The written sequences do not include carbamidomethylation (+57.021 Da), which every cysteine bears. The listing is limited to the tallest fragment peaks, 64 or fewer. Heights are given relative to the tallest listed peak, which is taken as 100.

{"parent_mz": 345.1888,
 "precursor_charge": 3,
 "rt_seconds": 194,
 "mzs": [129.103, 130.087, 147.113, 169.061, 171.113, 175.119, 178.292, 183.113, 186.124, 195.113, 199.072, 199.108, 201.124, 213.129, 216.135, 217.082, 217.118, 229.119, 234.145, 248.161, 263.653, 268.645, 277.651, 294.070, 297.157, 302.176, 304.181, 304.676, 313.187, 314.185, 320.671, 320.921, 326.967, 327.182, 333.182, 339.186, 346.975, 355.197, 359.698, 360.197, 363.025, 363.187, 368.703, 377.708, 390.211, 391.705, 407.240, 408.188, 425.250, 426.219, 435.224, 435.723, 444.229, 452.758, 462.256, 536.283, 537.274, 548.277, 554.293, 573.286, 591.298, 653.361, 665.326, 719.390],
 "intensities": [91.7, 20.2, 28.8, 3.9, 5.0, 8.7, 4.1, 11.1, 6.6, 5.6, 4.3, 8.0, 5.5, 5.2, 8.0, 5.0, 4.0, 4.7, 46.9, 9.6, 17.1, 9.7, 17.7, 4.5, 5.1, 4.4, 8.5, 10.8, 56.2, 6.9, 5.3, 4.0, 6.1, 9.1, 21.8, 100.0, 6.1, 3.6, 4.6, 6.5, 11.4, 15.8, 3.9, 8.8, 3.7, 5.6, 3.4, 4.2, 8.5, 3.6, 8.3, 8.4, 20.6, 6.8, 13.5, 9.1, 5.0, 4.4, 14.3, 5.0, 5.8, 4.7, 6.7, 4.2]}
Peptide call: EGKKEVESK [0.99]
Mods: none
Formula: C43H76N12O17
Explained intensity: 64%
Protein match: PC4 and SFRS1-interacting protein (Psip1, Q99JF8)
Measured neutral mass: 1032.545 Da
Order not fixed by the main ion series: G2-K3
Fragment ions:
| m/z | ion |
|---|---|
| 339.19 | precursor-H2O+++ |
| 129.10 | y1-H2O |
| 234.15 | y2 |
| 147.11 | y1 |
| 444.23 | b8++ |
| 130.09 | y1-NH3 |
| 277.65 | b5-H2O++ |
| 363.19 | y3 |
| 554.29 | b5-H2O |
| 462.26 | y4 |
| 327.18 | b6-H2O++ |
| 425.25 | b4-H2O |
| 435.72 | b8-H2O++ isotope |
| 435.22 | b8-H2O++ |
| 216.14 | y2-H2O |
| 452.76 | y8++ |
| 186.12 | int. GK |
| 360.20 | y6++ |
| 591.30 | y5 |
| 391.71 | b7-H2O++ |
| 201.12 | int. EV-CO |
| 213.13 | b4-H2O++ |
| 297.16 | b3-H2O |
| 217.08 | int. ES |
| 573.29 | y5-H2O |
| 653.36 | b6-H2O |
| 229.12 | int. EV |
| 302.18 | y8+++ |
| 199.07 | int. ES-H2O |
| 719.39 | y6 |
| 217.12 | y2-NH3 |
| 169.06 | b2-H2O |

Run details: Source organism: Mus musculus. Recorded for this sample: material: chromatoid body from testis; genotype: control (Smg6 floxed, Ngn3-Cre negative); extract: DDX4 immunoprecipitation (chromatoid body isolation). Protease for the digest: trypsin. MS instrument: LTQ Orbitrap Elite | fragmentation: HCD.